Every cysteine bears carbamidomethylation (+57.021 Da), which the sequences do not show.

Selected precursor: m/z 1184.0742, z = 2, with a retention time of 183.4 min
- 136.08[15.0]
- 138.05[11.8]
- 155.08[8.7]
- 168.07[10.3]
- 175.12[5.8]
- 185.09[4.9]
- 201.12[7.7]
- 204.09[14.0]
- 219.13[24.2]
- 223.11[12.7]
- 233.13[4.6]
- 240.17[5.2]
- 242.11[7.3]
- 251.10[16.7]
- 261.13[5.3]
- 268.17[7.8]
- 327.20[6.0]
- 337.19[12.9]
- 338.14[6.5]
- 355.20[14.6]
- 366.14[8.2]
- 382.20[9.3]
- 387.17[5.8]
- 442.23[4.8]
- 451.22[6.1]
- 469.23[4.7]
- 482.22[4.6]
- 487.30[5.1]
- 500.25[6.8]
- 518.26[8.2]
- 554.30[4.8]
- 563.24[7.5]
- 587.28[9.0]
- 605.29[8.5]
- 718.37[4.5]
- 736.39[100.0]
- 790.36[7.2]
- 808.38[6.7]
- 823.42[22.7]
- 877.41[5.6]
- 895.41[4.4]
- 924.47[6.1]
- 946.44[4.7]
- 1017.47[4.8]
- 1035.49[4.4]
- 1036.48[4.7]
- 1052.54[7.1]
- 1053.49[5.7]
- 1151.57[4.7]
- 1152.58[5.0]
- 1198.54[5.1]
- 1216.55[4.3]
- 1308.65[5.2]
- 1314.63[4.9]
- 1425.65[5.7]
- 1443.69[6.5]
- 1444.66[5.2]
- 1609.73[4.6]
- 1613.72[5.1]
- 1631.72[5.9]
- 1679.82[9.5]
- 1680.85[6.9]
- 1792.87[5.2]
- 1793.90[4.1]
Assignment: TTSGYAGGLSSAYGGLTSPGLSYSL
Conf.: probable, 90%
Calculated monoisotopic mass: 2366.1278 Da | Mass error: +2.6 ppm | Bond coverage: 10 of 24 | Organism: Homo sapiens
Ion assignments: 736.39 y7; 219.13 y2; 823.42 y8; 251.10 internal SY; 136.08 imm(Y); 355.20 internal SPGL; 223.11 internal SY-CO; 382.20 y3; 155.08 internal PG; 605.29 internal PGLSYS; 518.26 internal PGLSY; 268.17 internal PGL; 201.12 y2-H2O; 563.24 b6-H2O; 242.11 internal SPG; 790.36 b9-H2O; 808.38 b9; 338.14 internal SYS; 1443.69 b16; 924.47 y9; 451.22 y4-H2O; 1631.72 b18; 1053.49 b12; 1425.65 b16-H2O; 877.41 b10-H2O; 1198.54 b13-H2O; 1613.72 b18-H2O; 1152.58 y12 13C; 185.09 b2-H2O; 469.23 y4; 1151.57 y12; 718.37 y7-H2O; 1035.49 b12-H2O; 895.41 b10; 1216.55 b13

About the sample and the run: Source species: Homo sapiens. Conditions of this sample: material: prostate tissue (FFPE radical prostatectomy); extract: whole cell protein extract, SAX fractionated; method: Super-SILAC spike-in reference, Q Exactive. Fragmented by HCD.